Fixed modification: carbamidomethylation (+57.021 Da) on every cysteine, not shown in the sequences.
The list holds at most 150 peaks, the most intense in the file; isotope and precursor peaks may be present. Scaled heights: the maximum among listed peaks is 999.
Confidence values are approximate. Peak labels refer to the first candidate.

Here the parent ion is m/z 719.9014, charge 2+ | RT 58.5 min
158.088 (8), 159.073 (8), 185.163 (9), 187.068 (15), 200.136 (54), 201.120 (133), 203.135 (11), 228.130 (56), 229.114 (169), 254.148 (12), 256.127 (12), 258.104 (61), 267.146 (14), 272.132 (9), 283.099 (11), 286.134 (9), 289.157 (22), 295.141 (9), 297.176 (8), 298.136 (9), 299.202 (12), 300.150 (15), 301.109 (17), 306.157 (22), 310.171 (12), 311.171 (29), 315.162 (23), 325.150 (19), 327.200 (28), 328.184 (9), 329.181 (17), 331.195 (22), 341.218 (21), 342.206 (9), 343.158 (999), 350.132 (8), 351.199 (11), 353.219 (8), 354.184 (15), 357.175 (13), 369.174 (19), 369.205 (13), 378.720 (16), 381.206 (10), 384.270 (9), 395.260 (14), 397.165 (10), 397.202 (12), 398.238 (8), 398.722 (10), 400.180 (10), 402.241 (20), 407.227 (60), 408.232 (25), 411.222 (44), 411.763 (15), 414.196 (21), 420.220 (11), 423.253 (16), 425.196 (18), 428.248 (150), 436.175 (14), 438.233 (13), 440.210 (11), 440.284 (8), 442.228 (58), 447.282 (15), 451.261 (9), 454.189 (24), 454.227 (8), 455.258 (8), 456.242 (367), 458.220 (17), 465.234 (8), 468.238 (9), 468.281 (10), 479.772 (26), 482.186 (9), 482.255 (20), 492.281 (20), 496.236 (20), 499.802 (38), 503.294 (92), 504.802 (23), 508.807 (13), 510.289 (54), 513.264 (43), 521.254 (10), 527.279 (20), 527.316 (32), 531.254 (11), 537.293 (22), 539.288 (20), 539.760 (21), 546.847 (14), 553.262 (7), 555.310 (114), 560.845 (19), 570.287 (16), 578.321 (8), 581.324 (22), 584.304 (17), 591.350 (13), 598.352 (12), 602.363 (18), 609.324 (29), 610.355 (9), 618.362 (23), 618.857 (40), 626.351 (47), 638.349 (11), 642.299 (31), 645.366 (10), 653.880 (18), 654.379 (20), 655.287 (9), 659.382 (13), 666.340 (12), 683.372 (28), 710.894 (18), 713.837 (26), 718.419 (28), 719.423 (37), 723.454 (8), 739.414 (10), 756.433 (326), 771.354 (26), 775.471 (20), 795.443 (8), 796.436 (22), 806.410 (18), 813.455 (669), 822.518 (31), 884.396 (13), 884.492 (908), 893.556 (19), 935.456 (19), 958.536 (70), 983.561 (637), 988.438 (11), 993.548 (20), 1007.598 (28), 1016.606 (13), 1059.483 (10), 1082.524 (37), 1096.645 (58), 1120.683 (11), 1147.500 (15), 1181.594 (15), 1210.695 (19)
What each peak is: 343.16 [b3] | 884.49 [y9] | 813.46 [y8] | 983.56 [y10] | 456.24 [b4] | 756.43 [y7] | 229.11 [b2] | 428.25 [a4] | 201.12 [a2] | 555.31 [b5] | 503.29 [y4] | 407.23 [y8^2] | 1096.65 [y11] | 626.35 [b6] | 527.32 [a5] | 311.17 [GPGV internal] | 609.32 [b6-NH3] | 327.20 [NIV internal] | 683.37 [b7] | 315.16 [a3] | 537.29 [b5-H2O] | 796.44 [y8-NH3] | 289.16 [y2] | 341.22 [LNI internal] | 654.38 [y13-NH3^2 isotope] | 492.28 [y10^2] | 402.24 [y3] | 1210.70 [y12] | 325.15 [b3-H2O] | 710.89 [prec-H2O^2] | 653.88 [y13-NH3^2] | 602.36 [y5] | 329.18 [TIN internal] | 378.72 [y7^2] | 659.38 [y6] | 438.23 [b4-H2O] | 598.35 [a6] | 666.34 [b7-NH3] | 254.15 [PGV internal] | 468.28 [PGVTI internal] | 398.72 [y8-NH3^2] | 739.41 [y7-NH3] | 272.13 [y2-NH3] | 440.28 [LNIV internal] | 398.24 [NIVA internal] | 795.44 [y8-H2O]
Best hit: DLNIVAGPGVTINR, 0.99
PTMs: none; Molecular formula: C62H107N19O20; Calculated monoisotopic mass: 1437.7940 Da; Explained intensity: 73%; Backbone bonds with an ion: 11 of 13; Observed mass: 1437.788 Da

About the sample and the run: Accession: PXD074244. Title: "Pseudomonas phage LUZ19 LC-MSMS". The sample material stems from Pseudomonas phage LUZ19. Digestion protease: trypsin. Which instrument? impact II.